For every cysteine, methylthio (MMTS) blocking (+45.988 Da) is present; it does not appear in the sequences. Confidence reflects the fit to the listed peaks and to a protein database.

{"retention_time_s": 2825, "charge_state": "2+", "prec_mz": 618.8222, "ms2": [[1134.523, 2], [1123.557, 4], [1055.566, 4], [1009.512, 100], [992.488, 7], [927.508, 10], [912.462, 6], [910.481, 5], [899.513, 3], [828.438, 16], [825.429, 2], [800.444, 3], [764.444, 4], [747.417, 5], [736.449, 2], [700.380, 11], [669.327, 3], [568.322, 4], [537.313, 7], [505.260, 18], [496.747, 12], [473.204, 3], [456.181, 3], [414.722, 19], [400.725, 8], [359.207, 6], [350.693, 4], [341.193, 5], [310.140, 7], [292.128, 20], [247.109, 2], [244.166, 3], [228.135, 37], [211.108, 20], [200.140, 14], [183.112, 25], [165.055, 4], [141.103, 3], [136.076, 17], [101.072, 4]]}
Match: LNPSRPVYQY (99%)
PTMs: none | Matched intensity: 78% | Observed mass: 1235.630 Da
Annotated peaks: 310.140 (y2), 473.204 (y3), 669.327 (y5), 825.429 (y6), 912.462 (y7), 1009.512 (y8), 505.260 (y8^2), 1123.557 (y9), 228.135 (b2), 568.322 (b5), 764.444 (b7), 927.508 (b8), 1055.566 (b9), 292.128 (y2-H2O), 456.181 (y3-NH3), 992.488 (y8-NH3), 496.747 (y8-NH3^2), 211.108 (b2-NH3), 747.417 (b7-NH3), 910.481 (b8-NH3), 200.140 (a2), 736.449 (a7), 899.513 (a8), 341.193 (internal PSR), 537.313 (internal PSRPV), 700.380 (internal PSRPVY), 101.072 (Imm-Q), 136.076 (Imm-Y)

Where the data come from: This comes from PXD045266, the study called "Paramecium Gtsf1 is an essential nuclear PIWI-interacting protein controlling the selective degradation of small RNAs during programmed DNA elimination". The specimen is from Paramecium triaurelia. Sample conditions: strain: 51; material: whole cells; time: about 1.5 h before onset of autogamy; extract: anti-FLAG immunoprecipitation. The proteins were cleaved with trypsin. Recorded on LTQ Orbitrap Elite.